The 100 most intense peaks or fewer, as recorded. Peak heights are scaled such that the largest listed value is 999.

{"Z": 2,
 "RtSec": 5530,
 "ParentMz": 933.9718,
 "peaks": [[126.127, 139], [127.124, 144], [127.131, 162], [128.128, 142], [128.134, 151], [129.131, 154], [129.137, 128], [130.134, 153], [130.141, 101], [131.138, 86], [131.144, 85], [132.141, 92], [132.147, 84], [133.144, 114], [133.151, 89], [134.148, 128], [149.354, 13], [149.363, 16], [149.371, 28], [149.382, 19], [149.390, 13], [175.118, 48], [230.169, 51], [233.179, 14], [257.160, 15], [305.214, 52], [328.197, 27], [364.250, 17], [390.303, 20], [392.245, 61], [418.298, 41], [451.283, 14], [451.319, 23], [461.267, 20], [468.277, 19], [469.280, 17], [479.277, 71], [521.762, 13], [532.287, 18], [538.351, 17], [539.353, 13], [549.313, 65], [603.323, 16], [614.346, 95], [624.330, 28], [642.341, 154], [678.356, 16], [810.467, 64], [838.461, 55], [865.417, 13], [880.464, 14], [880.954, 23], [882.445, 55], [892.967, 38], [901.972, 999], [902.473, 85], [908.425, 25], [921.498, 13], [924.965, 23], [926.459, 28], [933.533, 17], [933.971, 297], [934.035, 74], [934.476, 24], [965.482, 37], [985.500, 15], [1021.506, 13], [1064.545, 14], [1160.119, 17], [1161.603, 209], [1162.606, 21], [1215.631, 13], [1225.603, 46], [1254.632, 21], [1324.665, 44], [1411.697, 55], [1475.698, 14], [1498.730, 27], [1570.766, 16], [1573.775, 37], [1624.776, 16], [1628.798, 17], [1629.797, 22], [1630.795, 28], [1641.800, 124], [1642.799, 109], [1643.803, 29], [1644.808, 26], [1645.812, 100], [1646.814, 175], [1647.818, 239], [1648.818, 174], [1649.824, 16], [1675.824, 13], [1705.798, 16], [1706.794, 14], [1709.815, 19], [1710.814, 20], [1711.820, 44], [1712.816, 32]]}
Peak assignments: y1 +R 175.118, y4 +FQV 549.313, y5 +E 678.356, y7 +GF 882.445, y10 +PVM(+15.99) 1225.603, y12 +SY 1475.698, b1 +(+304.21)-S 392.245, b2 +S 479.277, b3 +Y 642.341, b5 +PV 838.461, b6 +M(+15.99) 985.500, y2-NH3 257.160, y4-NH3 532.287, y7-NH3 865.417, y8-CH4SO 965.482, y9-CH4SO 1064.545, y10-CH4SO 1161.603, y11-CH4SO 1324.665, y12-CH4SO 1411.697, b2-H2O 461.267, b3-H2O 624.330, b6-CH4SO 921.498, b9-CH4SO 1254.632, a1 364.250, a2 451.283, a3 614.346, a5 810.467, p-CH4SO 2+ 901.972, p-H2O 2+ 924.965, p 2+ 933.971, cleaved tag 305.214, reporter ion 126.127, reporter ion 127.124, reporter ion 127.131, reporter ion 128.128, reporter ion 128.134, reporter ion 129.131, reporter ion 129.137, reporter ion 130.134, reporter ion 130.141, reporter ion 131.138, reporter ion 131.144, reporter ion 132.141, reporter ion 132.147, reporter ion 133.144, reporter ion 133.151, reporter ion 134.148, p-CH4SO 2+ iso1 902.473, p 2+ iso1 934.476, y10-CH4SO iso1 1162.606
Peptide: (+304.21)-SSYPVM(+15.99)GFEFQVR
P(correct): 0.99
PTMs: a TMTpro tag on the N-terminus and oxidation on M6
Elemental formula: C79[13C]7H128N18[15N]2O24S
Precursor mass error: -0.9 ppm
Cleavages seen: 8 of 12
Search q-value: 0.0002
Protein match: WD repeat and FYVE domain-containing protein 1 (WDFY1, Q8IWB7)
Observed mass: 1865.929 Da

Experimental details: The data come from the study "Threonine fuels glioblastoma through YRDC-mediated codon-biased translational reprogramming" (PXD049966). Source species: Homo sapiens. Sample details: strain: GSC456; material: glioblastoma stem cells; health: glioblastoma; fraction: 04. Proteins were subjected to digestion with trypsin. Fragmentation by HCD; spectra measured on Orbitrap Fusion Lumos.